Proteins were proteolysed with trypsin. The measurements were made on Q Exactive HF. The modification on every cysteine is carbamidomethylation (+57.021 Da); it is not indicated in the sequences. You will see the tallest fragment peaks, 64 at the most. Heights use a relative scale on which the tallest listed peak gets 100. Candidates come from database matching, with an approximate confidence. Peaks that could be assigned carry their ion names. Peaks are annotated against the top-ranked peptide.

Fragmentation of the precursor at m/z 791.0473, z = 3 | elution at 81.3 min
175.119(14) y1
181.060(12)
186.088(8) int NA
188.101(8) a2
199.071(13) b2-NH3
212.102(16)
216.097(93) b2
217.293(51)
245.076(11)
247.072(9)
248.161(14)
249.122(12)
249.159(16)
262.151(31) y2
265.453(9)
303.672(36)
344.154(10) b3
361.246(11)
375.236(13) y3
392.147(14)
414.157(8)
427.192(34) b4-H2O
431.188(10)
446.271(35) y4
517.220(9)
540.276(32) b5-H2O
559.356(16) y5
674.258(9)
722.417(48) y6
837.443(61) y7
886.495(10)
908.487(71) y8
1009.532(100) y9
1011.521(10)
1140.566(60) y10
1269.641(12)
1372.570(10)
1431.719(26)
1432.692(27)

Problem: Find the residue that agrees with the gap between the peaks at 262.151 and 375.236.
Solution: The gap equals 113.085 and corresponds to leucine or isoleucine (L/I), which has a residue mass of 113.084.

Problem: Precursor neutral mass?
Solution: Evaluating 3 × (m/z − 1.00728) gives 2370.120 Da.

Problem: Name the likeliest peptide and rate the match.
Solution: SQQTISASNANEMTADYLAISR (confidence 99%)

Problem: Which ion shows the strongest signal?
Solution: You are looking at y9 at m/z 1009.532, which corresponds to the last 9 residues (TADYLAISR), charge 1+.

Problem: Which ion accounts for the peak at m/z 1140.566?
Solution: You are looking at y10 at m/z 1140.566, which corresponds to the last 10 residues (MTADYLAISR), charge 1+.

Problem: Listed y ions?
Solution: y1, y2, y3, y4, y5, y6, y7, y8, y9 and y10.